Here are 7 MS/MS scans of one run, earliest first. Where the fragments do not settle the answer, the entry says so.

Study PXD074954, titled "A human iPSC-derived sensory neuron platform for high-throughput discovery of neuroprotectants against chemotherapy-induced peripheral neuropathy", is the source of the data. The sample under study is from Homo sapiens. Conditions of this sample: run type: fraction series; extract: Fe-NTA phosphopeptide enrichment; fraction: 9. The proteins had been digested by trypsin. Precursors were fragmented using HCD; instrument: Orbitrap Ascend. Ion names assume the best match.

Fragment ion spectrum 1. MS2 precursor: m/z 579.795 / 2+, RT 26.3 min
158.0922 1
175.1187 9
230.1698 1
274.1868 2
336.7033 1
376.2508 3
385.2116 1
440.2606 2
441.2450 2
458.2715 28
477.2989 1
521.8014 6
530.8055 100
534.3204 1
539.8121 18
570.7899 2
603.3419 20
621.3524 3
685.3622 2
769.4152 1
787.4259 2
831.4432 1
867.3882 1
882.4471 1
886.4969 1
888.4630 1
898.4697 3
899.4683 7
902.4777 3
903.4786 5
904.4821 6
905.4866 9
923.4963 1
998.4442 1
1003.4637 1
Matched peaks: {"y1": 175.12, "y2": 274.19, "y4": 458.27, "b1": 376.25, "b2": 477.30, "b3": 534.32, "y1-NH3": 158.09, "y4-H2O": 440.26, "y4-NH3": 441.25, "y7-H3PO4": 685.36, "b4-H3PO4": 603.34, "b6-H3PO4": 787.43, "b6-H2O": 867.39, "b7-H3PO4": 886.50, "precursor-H3PO4++": 530.81, "precursor-H2O++": 570.79}
Candidates:
  [+304.2071]-ATGS[+79.9663]PSVR	0.99
Mods: a TMTpro tag on the N-terminus and phosphorylation on S4
Bonds covered: 6 of 7
Protein: Coiled-coil domain-containing protein 71 (CCDC71, Q8IV32)

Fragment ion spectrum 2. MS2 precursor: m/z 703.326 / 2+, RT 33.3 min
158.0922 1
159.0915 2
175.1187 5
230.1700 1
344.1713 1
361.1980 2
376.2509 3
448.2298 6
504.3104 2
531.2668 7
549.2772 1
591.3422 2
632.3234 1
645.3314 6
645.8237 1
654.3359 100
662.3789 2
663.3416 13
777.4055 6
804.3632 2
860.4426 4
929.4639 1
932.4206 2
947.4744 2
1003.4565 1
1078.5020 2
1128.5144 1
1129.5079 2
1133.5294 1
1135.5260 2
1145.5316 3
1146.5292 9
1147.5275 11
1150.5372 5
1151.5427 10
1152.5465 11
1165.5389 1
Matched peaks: {"y1": 175.12, "y2": 361.20, "y3": 448.23, "b1": 376.25, "b2": 504.31, "b3": 591.34, "b4": 662.38, "b5": 777.41, "y1-NH3": 158.09, "y2-NH3": 344.17, "y4-H3PO4": 531.27, "y7-H3PO4": 804.36, "y8-H3PO4": 932.42, "b6-H3PO4": 860.44, "b7-H3PO4": 947.47, "precursor-H3PO4++": 654.34, "imm W": 159.09}
Candidates:
  [+304.2071]-AQSADT[+79.9663]SWR	0.95
Mods: a TMTpro tag on the N-terminus and phosphorylation on T6
Bonds covered: 8 of 8
Protein: Nestin (NES, P48681)

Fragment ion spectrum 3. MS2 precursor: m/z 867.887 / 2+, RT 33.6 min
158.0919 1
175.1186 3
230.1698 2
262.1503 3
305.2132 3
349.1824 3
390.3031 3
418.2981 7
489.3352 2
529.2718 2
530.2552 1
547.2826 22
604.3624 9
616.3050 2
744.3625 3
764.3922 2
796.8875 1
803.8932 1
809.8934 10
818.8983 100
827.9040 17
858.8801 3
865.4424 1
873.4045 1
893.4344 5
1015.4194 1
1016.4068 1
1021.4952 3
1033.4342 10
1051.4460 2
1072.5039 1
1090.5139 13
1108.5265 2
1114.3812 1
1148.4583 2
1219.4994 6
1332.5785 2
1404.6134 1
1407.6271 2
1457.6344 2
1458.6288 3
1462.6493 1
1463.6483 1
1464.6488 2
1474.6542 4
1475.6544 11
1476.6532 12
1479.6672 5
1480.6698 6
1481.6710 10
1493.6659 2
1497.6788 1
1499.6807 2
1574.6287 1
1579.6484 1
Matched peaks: {"y1": 175.12, "y2": 262.15, "y3": 349.18, "y5": 547.28, "b1": 418.30, "b2": 489.34, "b3": 604.36, "b4": 764.39, "b5": 893.43, "b6": 1021.50, "y1-NH3": 158.09, "y5-H2O": 529.27, "y5-NH3": 530.26, "y6-H3PO4": 616.31, "y7-H3PO4": 744.36, "y8-H3PO4": 873.40, "y9-H3PO4": 1033.43, "y9-NH3": 1114.38, "y10-H3PO4": 1148.46, "y11-H3PO4": 1219.50, "b7-H3PO4": 1090.51, "a1": 390.30, "a5": 865.44, "precursor-H3PO4++": 818.90, "precursor-H2O++": 858.88, "whole tag": 305.21}
Candidates:
  [+304.2071]-LADC[+57.0215]EQS[+79.9663]PTSSR	0.99
Mods: a TMTpro tag on the N-terminus, carbamidomethylation on C4 and phosphorylation on S7
Bonds covered: 10 of 11
Protein: Cadherin EGF LAG seven-pass G-type receptor 1 (CELSR1, Q9NYQ6)

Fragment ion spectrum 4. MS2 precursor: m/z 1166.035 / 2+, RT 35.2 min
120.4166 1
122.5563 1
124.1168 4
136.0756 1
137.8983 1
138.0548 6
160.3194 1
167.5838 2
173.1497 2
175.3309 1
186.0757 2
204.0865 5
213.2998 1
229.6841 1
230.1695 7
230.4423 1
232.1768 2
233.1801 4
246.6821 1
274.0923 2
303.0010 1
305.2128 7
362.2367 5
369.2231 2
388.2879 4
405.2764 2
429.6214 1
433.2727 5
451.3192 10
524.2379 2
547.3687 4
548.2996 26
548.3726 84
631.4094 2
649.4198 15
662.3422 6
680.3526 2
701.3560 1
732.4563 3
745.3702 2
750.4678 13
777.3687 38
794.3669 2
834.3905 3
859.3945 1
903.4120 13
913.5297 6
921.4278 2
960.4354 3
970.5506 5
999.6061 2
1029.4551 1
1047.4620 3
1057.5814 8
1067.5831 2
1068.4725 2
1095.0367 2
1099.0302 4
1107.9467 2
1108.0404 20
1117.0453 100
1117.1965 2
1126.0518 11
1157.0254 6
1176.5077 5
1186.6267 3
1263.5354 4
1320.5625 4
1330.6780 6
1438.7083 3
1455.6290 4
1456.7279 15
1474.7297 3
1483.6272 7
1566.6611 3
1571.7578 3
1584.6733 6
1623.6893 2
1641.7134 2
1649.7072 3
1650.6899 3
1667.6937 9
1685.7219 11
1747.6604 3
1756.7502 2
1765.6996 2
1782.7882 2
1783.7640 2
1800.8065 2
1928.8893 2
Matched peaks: {"y1": 451.32, "y2": 548.37, "y3": 649.42, "y4": 750.47, "y5": 913.53, "y6": 970.55, "y7": 1057.58, "y8": 1186.63, "y10": 1330.68, "y14": 1783.76, "b1": 362.24, "b2": 433.27, "b3": 548.30, "b4": 662.34, "b5": 777.37, "b6": 834.39, "y3-H2O": 631.41, "y4-H2O": 732.46, "y12-H3PO4": 1456.73, "y13-H3PO4": 1571.76, "y15-H3PO4": 1800.81, "b7-H3PO4": 903.41, "b8-H3PO4": 960.44, "b9-H3PO4": 1047.46, "b10-H3PO4": 1176.51, "b11-H3PO4": 1263.54, "b12-H3PO4": 1320.56, "b13-H3PO4": 1483.63, "b14-H3PO4": 1584.67, "b15-H3PO4": 1685.72, "b15-H2O": 1765.70, "a2": 405.28, "precursor-H3PO4++": 1117.05, "precursor-H2O++": 1157.03, "imm Y": 136.08, "whole tag": 305.21}
Candidates:
  [+304.2071]-GADNDGS[+79.9663]GSESGYTTPK[+304.2071]	0.90
  [+304.2071]-GADNDGSGS[+79.9663]ESGYTTPK[+304.2071]	0.10
The site of the modification is ambiguous.
Mods: a TMTpro tag on the N-terminus, phosphorylation on S7 and a TMTpro tag on K17
Bonds covered: 15 of 16
Protein: FMR1-interacting protein NUFIP2 (NUFIP2, Q7Z417)

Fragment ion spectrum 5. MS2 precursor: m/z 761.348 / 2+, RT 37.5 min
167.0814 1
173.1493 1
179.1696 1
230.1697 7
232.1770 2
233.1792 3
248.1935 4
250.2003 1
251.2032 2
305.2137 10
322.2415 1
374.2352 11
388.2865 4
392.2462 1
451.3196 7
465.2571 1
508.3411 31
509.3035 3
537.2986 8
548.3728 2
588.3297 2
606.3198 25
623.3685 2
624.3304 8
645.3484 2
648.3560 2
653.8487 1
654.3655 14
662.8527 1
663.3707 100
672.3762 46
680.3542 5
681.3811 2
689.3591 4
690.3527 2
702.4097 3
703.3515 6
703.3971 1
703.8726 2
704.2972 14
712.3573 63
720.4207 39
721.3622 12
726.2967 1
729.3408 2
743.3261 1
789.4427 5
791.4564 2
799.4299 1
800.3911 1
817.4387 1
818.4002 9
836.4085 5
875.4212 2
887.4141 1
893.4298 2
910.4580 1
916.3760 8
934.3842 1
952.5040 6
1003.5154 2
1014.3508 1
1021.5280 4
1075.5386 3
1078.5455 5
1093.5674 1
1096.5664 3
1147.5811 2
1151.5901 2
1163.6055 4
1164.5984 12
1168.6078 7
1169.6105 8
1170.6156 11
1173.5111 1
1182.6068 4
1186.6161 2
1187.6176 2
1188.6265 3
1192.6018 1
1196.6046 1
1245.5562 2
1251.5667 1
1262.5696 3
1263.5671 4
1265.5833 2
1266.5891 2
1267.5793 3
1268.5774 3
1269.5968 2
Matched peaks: {"y1": 451.32, "y2": 508.34, "y3": 623.37, "y4": 720.42, "y5": 887.41, "b5": 1014.35, "y4-H2O": 702.41, "y4-NH3": 703.40, "y5-H3PO4": 789.44, "y6-H3PO4": 952.50, "b2-H3PO4": 537.30, "b3-H3PO4": 704.30, "b5-H3PO4": 916.38, "precursor-H3PO4++": 712.36, "whole tag": 305.21}
Candidates:
  [+304.2071]-S[+79.9663]YS[+79.9663]PDGK[+304.2071]	0.99
Mods: a TMTpro tag on the N-terminus, phosphorylation on S1, phosphorylation on S3 and a TMTpro tag on K7
Bonds covered: 5 of 6
Protein: Matrin-3 (MATR3, P43243)

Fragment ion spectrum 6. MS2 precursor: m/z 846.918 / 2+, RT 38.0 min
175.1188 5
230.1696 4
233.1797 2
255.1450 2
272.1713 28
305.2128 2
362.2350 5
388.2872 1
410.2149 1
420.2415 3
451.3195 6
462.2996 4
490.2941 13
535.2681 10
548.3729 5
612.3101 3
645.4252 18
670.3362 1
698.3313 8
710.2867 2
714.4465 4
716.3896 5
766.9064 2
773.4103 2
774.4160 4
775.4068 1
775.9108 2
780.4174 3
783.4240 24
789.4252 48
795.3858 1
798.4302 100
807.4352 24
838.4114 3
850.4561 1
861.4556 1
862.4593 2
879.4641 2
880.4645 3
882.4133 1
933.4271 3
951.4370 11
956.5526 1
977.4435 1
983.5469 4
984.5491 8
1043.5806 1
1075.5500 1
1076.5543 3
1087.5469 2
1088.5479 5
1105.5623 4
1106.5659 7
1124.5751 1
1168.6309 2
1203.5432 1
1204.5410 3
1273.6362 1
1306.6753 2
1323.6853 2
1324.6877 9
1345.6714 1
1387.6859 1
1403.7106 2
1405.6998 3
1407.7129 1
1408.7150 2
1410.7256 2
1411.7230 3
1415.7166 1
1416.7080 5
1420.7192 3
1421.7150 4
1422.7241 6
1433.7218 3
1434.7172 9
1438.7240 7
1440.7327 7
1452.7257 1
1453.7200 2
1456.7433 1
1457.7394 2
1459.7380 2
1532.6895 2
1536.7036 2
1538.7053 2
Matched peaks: {"y1": 175.12, "y2": 272.17, "y6": 710.29, "y9": 977.44, "y11": 1203.54, "b1": 362.24, "b2": 490.29, "b4": 716.39, "b5": 773.41, "b7": 983.55, "y2-NH3": 255.15, "y6-H3PO4": 612.31, "y9-H3PO4": 879.46, "y11-H3PO4": 1105.56, "b11-H3PO4": 1323.69, "a2": 462.30, "precursor-NH3++": 838.41, "whole tag": 305.21}
Candidates:
  [+304.2071]-GQPEGPLPSSS[+79.9663]PR	0.80
  [+304.2071]-GQPEGPLPSS[+79.9663]SPR	0.10
  [+304.2071]-GQPEGPLPS[+79.9663]SSPR	0.10
The site of the modification is ambiguous.
Protein: Tuberin (TSC2, P49815)

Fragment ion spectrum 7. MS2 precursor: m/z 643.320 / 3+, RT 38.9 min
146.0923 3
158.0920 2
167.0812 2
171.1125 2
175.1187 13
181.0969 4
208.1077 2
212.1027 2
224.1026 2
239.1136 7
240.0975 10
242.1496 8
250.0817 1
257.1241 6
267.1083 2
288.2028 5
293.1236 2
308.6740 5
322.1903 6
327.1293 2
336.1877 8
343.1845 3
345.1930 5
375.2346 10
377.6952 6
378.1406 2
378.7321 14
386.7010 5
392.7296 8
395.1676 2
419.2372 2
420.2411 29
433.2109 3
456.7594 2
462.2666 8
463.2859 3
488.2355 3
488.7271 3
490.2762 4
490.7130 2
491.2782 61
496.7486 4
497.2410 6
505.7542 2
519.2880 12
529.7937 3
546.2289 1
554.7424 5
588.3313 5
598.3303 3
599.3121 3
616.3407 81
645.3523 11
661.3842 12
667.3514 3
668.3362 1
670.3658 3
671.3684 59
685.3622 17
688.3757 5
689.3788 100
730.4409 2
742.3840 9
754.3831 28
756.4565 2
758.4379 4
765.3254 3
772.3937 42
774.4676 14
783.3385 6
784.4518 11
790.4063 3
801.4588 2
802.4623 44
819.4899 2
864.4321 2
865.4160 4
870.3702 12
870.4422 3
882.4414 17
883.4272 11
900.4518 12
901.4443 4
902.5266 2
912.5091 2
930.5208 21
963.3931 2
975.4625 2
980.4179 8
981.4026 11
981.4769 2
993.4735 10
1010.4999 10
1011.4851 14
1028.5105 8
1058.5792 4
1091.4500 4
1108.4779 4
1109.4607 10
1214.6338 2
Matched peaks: {"y1": 175.12, "y2": 288.20, "y3": 375.23, "y4": 462.27, "y5": 519.29, "y6": 616.34, "y6++": 308.67, "y7": 783.34, "y8": 870.37, "b1": 420.24, "b2": 491.28, "b3": 588.33, "b4": 689.38, "b5": 802.46, "b6": 930.52, "b7": 1058.58, "y1-NH3": 158.09, "y6-H2O": 598.33, "y6-NH3": 599.31, "y7-H3PO4": 685.36, "y7-H2O": 765.33, "y7-H3PO4++": 343.18, "y8-H3PO4": 772.39, "y8-H3PO4++": 386.70, "y9-H3PO4": 900.45, "y9-H2O": 980.42, "y9-NH3": 981.40, "y9-H2O++": 490.71, "y10-H3PO4": 1028.51, "y10-H2O": 1108.48, "y10-NH3": 1109.46, "y10-H2O++": 554.74, "b4-H2O": 671.37, "b5-H2O": 784.45, "b6-H2O": 912.51, "b9-H3PO4": 1214.63, "a2": 463.29, "a4": 661.38, "a5": 774.47, "a6": 902.53, "internal IQ": 242.15, "internal QQ": 257.12}
Candidates:
  [+304.2071]-DAPTIQQSS[+79.9663]PGSSLR	0.99
Mods: a TMTpro tag on the N-terminus and phosphorylation on S9
Bonds covered: 14 of 14
Protein: Sialidase-3 (NEU3, Q9UQ49)